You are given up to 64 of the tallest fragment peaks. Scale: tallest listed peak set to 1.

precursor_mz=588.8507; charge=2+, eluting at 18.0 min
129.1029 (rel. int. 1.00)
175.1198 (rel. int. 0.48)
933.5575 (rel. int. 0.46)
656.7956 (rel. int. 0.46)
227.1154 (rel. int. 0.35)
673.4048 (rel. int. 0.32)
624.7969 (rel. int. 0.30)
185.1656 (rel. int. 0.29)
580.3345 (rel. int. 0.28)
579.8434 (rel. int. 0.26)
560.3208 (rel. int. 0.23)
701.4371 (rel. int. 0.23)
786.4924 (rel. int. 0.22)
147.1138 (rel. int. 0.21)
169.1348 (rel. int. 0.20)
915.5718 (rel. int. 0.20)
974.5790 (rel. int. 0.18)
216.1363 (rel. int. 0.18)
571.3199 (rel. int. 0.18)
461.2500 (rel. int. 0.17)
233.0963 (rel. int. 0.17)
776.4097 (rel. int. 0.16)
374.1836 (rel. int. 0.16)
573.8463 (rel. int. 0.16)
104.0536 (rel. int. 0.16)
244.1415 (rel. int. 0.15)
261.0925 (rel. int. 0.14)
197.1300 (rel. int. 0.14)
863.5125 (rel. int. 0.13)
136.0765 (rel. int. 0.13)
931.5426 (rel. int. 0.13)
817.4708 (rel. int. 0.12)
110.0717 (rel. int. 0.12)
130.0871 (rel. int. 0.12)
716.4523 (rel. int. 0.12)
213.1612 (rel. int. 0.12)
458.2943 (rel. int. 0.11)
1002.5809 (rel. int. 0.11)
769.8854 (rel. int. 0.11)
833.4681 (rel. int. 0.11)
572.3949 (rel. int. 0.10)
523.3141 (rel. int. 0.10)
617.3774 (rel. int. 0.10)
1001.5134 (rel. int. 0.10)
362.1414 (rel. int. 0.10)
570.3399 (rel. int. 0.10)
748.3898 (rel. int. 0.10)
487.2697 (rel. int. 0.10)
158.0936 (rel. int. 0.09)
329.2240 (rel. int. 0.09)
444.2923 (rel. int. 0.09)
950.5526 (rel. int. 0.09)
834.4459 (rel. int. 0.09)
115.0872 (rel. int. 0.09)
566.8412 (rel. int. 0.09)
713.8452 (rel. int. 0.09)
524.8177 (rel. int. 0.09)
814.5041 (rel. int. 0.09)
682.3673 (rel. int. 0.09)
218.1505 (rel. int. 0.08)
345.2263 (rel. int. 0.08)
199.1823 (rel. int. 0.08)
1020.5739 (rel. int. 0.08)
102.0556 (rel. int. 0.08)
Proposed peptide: SRFILVTGGAR, very high, 99%
PTMs: none
Matched intensity: 35%
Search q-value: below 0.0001
From protein: Adenosylcobinamide kinase (DEACI_2454, A0A8S0Y384)
Residues the ladder does not order: S1-R2, T7-G9
Peak assignments: 175.1198 y1 | 933.5575 y9 | 227.1154 b2-NH3 | 673.4048 y7 | 580.3345 p-NH3++ | 579.8434 p-H2O++ | 560.3208 y6 | 786.4924 y8 | 974.5790 a10 | 461.2500 y5 | 374.1836 b3-NH3 | 244.1415 b2 | 931.5426 b9 | 716.4523 b6 | 1002.5809 b10 | 617.3774 b5 | 487.2697 b4-NH3 | 158.0936 y1-NH3

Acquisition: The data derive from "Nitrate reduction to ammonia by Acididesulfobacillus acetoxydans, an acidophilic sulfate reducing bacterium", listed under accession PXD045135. The sample was sourced from Acididesulfobacillus acetoxydans. Sample details: strain: DSM 29876; material: cells; medium: anoxic basal medium with glycerol and yeast extract; time: mid-exponential phase; treatment: sulfate as electron acceptor (20 mM sulfate). Digestion was done with trypsin. MS instrument: Orbitrap Exploris 480 | fragmentation: HCD.